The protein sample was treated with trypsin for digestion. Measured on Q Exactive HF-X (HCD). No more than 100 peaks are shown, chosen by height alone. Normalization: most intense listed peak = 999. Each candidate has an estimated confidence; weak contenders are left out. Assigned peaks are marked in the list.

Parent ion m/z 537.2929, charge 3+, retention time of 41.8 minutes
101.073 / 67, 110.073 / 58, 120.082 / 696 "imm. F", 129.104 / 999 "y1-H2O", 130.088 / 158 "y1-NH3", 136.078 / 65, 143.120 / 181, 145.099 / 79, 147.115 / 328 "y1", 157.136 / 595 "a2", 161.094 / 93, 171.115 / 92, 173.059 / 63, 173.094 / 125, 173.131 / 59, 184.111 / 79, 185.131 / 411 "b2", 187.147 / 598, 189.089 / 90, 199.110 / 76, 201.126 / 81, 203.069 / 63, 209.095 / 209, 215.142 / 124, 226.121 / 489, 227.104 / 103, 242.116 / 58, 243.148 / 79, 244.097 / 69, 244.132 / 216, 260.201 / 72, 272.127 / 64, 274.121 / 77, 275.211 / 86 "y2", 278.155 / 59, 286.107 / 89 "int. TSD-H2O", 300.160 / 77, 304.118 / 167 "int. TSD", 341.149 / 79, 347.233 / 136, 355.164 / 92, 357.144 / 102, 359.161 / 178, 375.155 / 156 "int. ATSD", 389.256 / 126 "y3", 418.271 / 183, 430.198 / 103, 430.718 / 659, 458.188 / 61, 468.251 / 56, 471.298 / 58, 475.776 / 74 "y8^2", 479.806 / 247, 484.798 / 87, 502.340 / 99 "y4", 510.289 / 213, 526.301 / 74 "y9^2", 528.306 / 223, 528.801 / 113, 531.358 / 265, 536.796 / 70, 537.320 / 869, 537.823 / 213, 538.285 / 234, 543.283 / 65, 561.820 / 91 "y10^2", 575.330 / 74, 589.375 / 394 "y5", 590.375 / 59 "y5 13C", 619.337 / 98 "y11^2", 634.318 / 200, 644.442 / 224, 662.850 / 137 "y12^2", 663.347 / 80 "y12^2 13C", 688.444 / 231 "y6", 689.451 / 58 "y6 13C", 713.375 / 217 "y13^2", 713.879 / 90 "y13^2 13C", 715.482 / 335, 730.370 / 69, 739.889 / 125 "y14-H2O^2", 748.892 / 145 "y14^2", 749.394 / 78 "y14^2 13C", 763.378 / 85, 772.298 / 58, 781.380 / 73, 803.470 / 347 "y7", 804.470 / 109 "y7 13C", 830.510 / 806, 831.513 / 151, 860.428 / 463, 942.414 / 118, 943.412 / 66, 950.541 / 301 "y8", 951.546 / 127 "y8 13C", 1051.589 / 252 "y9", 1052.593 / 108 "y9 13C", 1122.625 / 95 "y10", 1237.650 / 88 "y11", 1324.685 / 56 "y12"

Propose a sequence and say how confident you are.
IATSDATFDVSLNKK
Match confidence: confident
Lower-ranked matches: none close